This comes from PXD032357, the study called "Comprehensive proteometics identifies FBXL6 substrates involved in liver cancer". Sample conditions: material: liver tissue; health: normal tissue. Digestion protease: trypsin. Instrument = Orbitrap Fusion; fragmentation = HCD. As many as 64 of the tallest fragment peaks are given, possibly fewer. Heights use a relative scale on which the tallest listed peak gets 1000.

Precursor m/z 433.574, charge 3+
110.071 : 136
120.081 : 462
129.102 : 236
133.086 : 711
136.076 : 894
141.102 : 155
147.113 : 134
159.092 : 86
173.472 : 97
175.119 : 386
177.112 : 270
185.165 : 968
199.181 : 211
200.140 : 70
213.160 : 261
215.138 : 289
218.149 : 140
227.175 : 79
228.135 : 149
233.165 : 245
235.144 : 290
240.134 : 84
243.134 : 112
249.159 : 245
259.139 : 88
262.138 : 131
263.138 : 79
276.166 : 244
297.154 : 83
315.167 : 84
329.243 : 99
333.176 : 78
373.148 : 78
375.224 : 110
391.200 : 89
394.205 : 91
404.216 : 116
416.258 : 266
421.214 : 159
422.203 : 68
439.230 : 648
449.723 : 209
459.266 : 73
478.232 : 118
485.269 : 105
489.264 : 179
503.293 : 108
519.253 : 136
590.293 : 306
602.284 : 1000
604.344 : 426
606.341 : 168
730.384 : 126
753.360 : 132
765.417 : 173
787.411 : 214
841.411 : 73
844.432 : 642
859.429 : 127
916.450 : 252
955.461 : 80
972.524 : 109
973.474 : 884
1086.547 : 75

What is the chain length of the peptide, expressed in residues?
Residue count: 9.

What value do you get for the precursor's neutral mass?
It is 1297.700 Da, since (m/z − 1.00728) × 3 gives that value.

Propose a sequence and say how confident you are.
VIIEK[GG]YYTR - 99%

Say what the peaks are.
185.17 is a2, 136.08 is Y immonium, 973.47 is y6, 439.23 is y3, 844.43 is y5, 175.12 is y1, 215.14 is int(IE-CO), 213.16 is b2, 276.17 is y2, 199.18 is int(II-CO), 478.23 is y6-H2O²⁺, 243.13 is int(IE), 485.27 is int(IEK[GG]), 259.14 is y2-NH3, 955.46 is y6-H2O, 227.18 is int(II), 422.20 is y3-NH3

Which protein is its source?
Small ribosomal subunit protein eS17 (Rps17, P63276), residues 15 to 23.

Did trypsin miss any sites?
No missed cleavages.

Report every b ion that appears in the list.
b2.

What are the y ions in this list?
y1, y2, y3, y5 and y6.